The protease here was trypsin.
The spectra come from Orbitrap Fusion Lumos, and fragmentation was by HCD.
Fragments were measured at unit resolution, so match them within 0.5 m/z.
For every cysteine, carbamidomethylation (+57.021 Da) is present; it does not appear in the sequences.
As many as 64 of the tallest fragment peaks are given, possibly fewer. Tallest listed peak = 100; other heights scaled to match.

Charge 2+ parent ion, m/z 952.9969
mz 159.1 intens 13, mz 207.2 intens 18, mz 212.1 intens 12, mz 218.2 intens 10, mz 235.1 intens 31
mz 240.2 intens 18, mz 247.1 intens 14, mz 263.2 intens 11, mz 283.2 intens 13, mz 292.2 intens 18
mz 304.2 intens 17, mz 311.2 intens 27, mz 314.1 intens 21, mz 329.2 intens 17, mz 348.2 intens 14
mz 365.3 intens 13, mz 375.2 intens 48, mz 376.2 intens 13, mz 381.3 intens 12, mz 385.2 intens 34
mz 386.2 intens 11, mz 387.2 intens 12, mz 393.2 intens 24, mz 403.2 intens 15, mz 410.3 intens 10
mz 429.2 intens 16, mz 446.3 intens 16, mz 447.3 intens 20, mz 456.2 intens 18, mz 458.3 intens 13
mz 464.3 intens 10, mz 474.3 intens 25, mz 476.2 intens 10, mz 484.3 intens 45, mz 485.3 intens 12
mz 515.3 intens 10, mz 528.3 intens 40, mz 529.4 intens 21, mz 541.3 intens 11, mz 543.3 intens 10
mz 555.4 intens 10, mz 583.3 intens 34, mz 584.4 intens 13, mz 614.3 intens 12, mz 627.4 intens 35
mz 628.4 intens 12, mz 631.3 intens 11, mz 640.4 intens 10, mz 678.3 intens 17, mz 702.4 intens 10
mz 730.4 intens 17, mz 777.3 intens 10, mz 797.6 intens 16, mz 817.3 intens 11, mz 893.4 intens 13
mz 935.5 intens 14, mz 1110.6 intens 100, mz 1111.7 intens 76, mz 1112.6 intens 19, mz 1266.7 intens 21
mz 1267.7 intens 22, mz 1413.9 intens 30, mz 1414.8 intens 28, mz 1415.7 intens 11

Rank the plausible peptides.
1. YAGTVFGVPTDAVVFYAK: secure, 99%

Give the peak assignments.
a(2): 207.2
y(2): 218.2
b(2): 235.1
b(3): 292.2
a(4): 365.3
b(4)-H2O: 375.2
b(4)-H2O isotope: 376.2
y(3): 381.3
b(4): 393.2
a(5): 464.3
b(5)-H2O: 474.3
y(4): 528.3
y(5): 627.4
y(5) isotope: 628.4
b(8)-H2O: 777.3
y(7): 797.6
y(10): 1110.6
y(10) isotope: 1111.7
y(12): 1266.7
y(13): 1413.9
y(13) isotope: 1414.8

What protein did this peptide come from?
Transmembrane protein (Tb11.12.0014, Q384E9), residues 65 to 82.

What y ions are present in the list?
y2, y3, y4, y5, y7, y10, y12 and y13.

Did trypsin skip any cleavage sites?
None were missed.

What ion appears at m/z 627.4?
The peak at m/z 627.4 is the ion y(5), which here means the last 5 residues (VFYAK), charge 1+.